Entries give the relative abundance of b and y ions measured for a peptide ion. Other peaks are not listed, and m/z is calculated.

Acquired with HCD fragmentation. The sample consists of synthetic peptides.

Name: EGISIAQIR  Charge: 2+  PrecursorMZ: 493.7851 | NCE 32
> 687.415, 999 "y6"
> 487.299, 949 "y4"
> 600.383, 340 "y5"
> 187.071, 180 "b2"
> 416.262, 140 "y3"
> 175.119, 90 "y1"
> 288.203, 70 "y2"
> 800.499, 50 "y7"
> 300.155, 40 "b3"
> 857.520, 40 "y8"
> 387.187, 20 "b4"
> 300.695, 10 "y5^2"

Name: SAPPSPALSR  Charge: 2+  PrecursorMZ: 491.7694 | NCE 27
> 412.735, 999 "y8^2"
> 727.410, 90 "y7"
> 364.208, 40 "y7^2"
> 824.462, 30 "y8"
> 543.325, 20 "y5"
> 159.076, 10 "b2"
> 630.357, 10 "y6"

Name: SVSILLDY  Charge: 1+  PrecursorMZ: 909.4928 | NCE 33
> 274.140, 999 "b3"
> 387.224, 999 "b4"
> 187.108, 538 "b2"
> 500.308, 487 "b5"
> 297.108, 359 "y2"
> 410.192, 128 "y3"
> 182.081, 102 "y1"
> 523.276, 102 "y4"
> 613.392, 77 "b6"
> 728.419, 51 "b7"

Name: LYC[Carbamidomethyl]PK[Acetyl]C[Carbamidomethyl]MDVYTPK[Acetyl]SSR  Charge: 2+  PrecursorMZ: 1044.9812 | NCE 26
> 826.892, 999 "y13^2"
> 616.341, 789 "y5"
> 906.908, 579 "y14^2"
> 880.452, 500 "y7"
> 1652.777, 440 "y13"
> 717.389, 400 "y6"
> 1385.619, 320 "y11"
> 437.185, 300 "b3"
> 1094.548, 280 "y9"
> 979.521, 200 "y8"
> 1225.588, 200 "y10"
> 277.155, 140 "b2"
> 349.183, 140 "y3"
> 1209.510, 70 "b9"
> 1555.724, 50 "y12"
> 704.344, 40 "b5"

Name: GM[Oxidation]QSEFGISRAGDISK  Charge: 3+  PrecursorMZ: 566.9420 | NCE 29
> 747.881, 999 "y14^2"
> 683.852, 789 "y13^2"
> 575.814, 310 "y11^2"
> 205.064, 270 "b2"
> 640.336, 250 "y12^2"
> 502.280, 190 "y10^2"
> 347.229, 150 "y3"
> 234.145, 120 "y2"
> 147.113, 90 "y1"
> 833.448, 60 "y8"
> 1003.553, 60 "y10"
> 333.123, 50 "b3"
> 417.227, 50 "y8^2"
> 473.769, 30 "y9^2"
> 590.314, 30 "y6"
> 1150.621, 30 "y11"
> 420.155, 20 "b4"
> 519.277, 20 "y5"

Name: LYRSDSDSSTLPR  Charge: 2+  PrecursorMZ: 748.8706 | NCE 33
> 660.367, 999 "y6"
> 837.374, 729 "b7"
> 635.315, 529 "b5"
> 862.427, 470 "y8"
> 1064.485, 410 "y10"
> 272.172, 400 "y2"
> 1225.570, 270 "b11"
> 175.119, 260 "y1"
> 1112.485, 210 "b10"
> 433.256, 140 "b3"
> 610.797, 140 "y11^2"
> 977.453, 100 "y9"
> 385.256, 90 "y3"
> 277.155, 80 "b2"
> 775.394, 80 "y7"
> 1011.438, 70 "b9"
> 419.190, 60 "b7^2"
> 573.336, 50 "y5"
> 924.406, 50 "b8"
> 1322.622, 50 "b12"
> 692.329, 40 "y12^2"

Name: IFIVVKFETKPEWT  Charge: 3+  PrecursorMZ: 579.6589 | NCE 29
> 738.909, 999 "y12^2"
> 261.160, 619 "b2"
> 812.443, 370 "y13^2"
> 682.366, 330 "y11^2"
> 1037.494, 260 "y8"
> 632.832, 230 "y10^2"
> 583.298, 210 "y9^2"
> 532.240, 200 "y4"
> 1165.589, 110 "y9"
> 306.145, 100 "y2"
> 761.383, 100 "y6"
> 890.425, 100 "y7"
> 120.066, 80 "y1"
> 374.244, 70 "b3"
> 1264.657, 70 "y10"
> 660.335, 50 "y5"
> 473.312, 20 "b4"

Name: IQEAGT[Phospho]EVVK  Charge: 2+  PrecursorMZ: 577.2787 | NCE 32
> 242.150, 999 "b2"
> 520.737, 589 "y9^2"
> 147.113, 529 "y1"
> 912.407, 460 "y8"
> 783.365, 320 "y7"
> 371.193, 280 "b3"
> 345.250, 170 "y3"
> 246.181, 150 "y2"
> 474.292, 150 "y4"
> 712.328, 90 "y6"
> 392.186, 70 "y7^2"

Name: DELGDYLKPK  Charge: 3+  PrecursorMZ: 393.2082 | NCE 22
> 467.274, 999 "y8^2"
> 410.732, 729 "y7^2"
> 245.077, 380 "b2"
> 244.166, 110 "y2"
> 820.456, 110 "y7"
> 324.708, 100 "y5^2"
> 485.345, 100 "y4"
> 372.261, 80 "y3"
> 648.408, 70 "y5"
> 382.221, 60 "y6^2"
> 763.435, 60 "y6"
> 147.113, 20 "y1"
> 531.795, 20 "y9^2"
> 358.161, 10 "b3"

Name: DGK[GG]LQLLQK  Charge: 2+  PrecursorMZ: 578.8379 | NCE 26
> 742.482, 999 "y6"
> 415.194, 699 "b3"
> 629.398, 509 "y5"
> 521.324, 370 "y8^2"
> 492.814, 350 "y7^2"
> 501.340, 350 "y4"
> 388.255, 300 "y3"
> 147.113, 290 "y1"
> 528.278, 290 "b4"
> 275.171, 280 "y2"
> 882.504, 170 "b7"
> 769.420, 160 "b6"
> 656.336, 140 "b5"
> 1010.563, 140 "b8"
> 984.620, 20 "y7"

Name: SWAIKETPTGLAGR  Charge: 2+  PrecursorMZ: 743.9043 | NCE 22
> 901.474, 999 "y9"
> 345.156, 979 "b3"
> 1029.569, 799 "y10"
> 607.349, 669 "y12^2"
> 671.383, 609 "y7"
> 772.431, 609 "y8"
> 458.240, 430 "b4"
> 715.377, 420 "b6"
> 515.288, 370 "y10^2"
> 571.830, 320 "y11^2"
> 816.425, 320 "b7"
> 274.119, 230 "b2"
> 1142.653, 140 "y11"
> 1213.690, 120 "y12"
> 586.335, 90 "b5"
> 175.119, 70 "y1"
> 232.140, 70 "y2"
> 303.178, 70 "y3"
> 700.388, 70 "y13^2"
> 473.283, 30 "y5"
> 1184.631, 30 "b11"

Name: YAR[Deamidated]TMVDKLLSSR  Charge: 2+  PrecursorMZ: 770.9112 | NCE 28
> 1149.630, 999 "y10"
> 1048.582, 410 "y9"
> 575.318, 360 "y10^2"
> 917.541, 360 "y8"
> 818.473, 340 "y7"
> 703.446, 290 "y6"
> 653.861, 250 "y11^2"
> 349.183, 230 "y3"
> 235.108, 220 "b2"
> 392.193, 180 "b3"
> 689.380, 160 "y12^2"
> 462.267, 130 "y4"
> 1306.715, 50 "y11"
> 175.119, 30 "y1"
> 493.241, 30 "b4"

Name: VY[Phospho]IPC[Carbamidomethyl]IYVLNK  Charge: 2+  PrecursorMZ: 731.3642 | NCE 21
> 1006.539, 999 "y8"
> 456.189, 829 "b3"
> 343.105, 410 "b2"
> 1119.623, 190 "y9"
> 560.315, 80 "y9^2"
> 636.372, 80 "y5"
> 374.240, 60 "y3"
> 826.357, 60 "b6"
> 1088.489, 50 "b8"
> 261.156, 40 "y2"
> 473.308, 40 "y4"
> 749.456, 40 "y6"
> 909.486, 40 "y7"
> 713.273, 30 "b5"
> 989.420, 30 "b7"
> 1201.573, 30 "b9"
> 147.113, 20 "y1"
> 503.773, 20 "y8^2"
> 1315.616, 20 "b10"
> 1362.653, 20 "y10"